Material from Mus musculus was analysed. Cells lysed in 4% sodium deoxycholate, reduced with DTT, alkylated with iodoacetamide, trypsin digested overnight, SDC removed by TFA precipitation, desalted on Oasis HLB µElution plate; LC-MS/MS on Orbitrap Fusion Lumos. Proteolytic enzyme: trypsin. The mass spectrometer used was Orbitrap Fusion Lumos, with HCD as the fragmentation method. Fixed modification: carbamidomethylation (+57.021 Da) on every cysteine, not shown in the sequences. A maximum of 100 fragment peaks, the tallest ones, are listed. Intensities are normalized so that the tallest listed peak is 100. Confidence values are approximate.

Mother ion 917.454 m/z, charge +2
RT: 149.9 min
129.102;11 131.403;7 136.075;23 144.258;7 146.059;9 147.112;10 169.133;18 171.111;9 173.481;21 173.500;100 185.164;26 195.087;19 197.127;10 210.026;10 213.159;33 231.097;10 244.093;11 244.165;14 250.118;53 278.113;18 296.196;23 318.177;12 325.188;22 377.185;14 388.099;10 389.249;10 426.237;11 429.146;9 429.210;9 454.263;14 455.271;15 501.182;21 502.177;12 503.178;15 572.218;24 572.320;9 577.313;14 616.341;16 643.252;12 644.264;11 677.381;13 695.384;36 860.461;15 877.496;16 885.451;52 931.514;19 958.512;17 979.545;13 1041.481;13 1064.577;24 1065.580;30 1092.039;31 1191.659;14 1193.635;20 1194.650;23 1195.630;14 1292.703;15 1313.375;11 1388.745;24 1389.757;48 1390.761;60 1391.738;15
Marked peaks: 129.102 = y_1-H2O+, 147.112 = y_1+, 195.087 = b_2+, 318.177 = y_3+, 429.210 = y_4-NH3+, 616.341 = y_6+, 643.252 = b_6+, 860.461 = y_8+, 885.451 = parent-CH4SO++, 931.514 = y_9+, 1041.481 = b_10-CH4SO+, 1191.659 = y_11+, 1292.703 = y_12+
Assignment: HGM[Oxidation]EATFLAMLGLQGNK
Estimated confidence: probable, 90%
Modifications: oxidation on M3; Protein match: Cis-aconitate decarboxylase (Acod1, P54987); Location: 217-233; Protein's organism: Mus musculus; Neutral mass: 1832.893 Da